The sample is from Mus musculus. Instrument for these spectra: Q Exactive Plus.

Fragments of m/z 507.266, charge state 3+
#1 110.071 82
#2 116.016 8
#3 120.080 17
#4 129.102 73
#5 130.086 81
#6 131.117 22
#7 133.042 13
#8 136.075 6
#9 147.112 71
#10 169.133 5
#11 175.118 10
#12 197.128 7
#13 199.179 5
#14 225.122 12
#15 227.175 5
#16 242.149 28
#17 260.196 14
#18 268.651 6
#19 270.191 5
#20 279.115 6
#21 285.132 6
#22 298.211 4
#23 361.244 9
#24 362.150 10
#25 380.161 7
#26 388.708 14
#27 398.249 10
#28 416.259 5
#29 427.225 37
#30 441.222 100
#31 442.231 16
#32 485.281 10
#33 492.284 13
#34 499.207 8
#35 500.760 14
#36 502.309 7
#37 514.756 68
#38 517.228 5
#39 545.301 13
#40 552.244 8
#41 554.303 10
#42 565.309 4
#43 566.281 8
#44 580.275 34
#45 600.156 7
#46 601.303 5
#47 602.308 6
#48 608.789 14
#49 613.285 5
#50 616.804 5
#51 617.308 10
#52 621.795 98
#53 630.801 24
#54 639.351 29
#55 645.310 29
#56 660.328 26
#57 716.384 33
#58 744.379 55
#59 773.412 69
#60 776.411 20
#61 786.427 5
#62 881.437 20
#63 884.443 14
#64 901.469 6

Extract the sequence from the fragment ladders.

With m/z 507.266 and charge 3+, the precursor has a neutral mass of 1518.776 Da.

Reading the y ions from the C-terminus, with water plus a proton (19.018) as the start:
y1 147.112: +128.094 = K
y2 260.196: +113.084 = L/I
y3 361.244: +101.048 = T
y4 492.284: +131.040 = M
y5 639.351: +147.067 = F
y6 776.411: +137.060 = H
Step from the last y ion to MH+: 743.37 = a stretch of undetermined residues

From the N-terminus, the b series, with one proton (1.007) as its origin:
b2 270.191: +269.184 = maybe L/I + R; order not shown
b3 398.249: +128.058 = Q
b4 485.281: +87.032 = S
b5 645.310: +160.029 = C(+57.02)
b6 744.379: +99.069 = V
b7 881.437: +137.058 = H

Together the steps give (269.184 Da)QSC(cam)VHFMTLK, with each open stretch written as its mass. L stands for leucine or isoleucine, which have the same mass.

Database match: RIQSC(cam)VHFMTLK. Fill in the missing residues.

269.184 = RI (calculated 269.185)
Total: 1518.780 Da calculated, 1518.776 Da from the precursor.

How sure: confident, 99%
Ion assignments: 441.222: b7++; 621.795: b10-H2O++; 110.071: imm(H); 130.086: y1-NH3; 129.102: y1-H2O; 147.112: y1; 514.756: b8++; 744.379: b6; 580.275: b9++; 716.384: a6; 645.310: b5; 639.351: y5; 242.149: int. IQ; 630.801: b10++; 776.411: y6; 881.437: b7; 120.080: imm(F); 388.708: y6++; 260.196: y2; 133.042: imm(C(cam)); 492.284: y4; 485.281: b4; 398.249: b3; 362.150: int. FMT-H2O; 617.308: a5; 361.244: y3; 380.161: int. FMT; 285.132: int. HF; 279.115: int. FM; 517.228: int. HFMT; 270.191: b2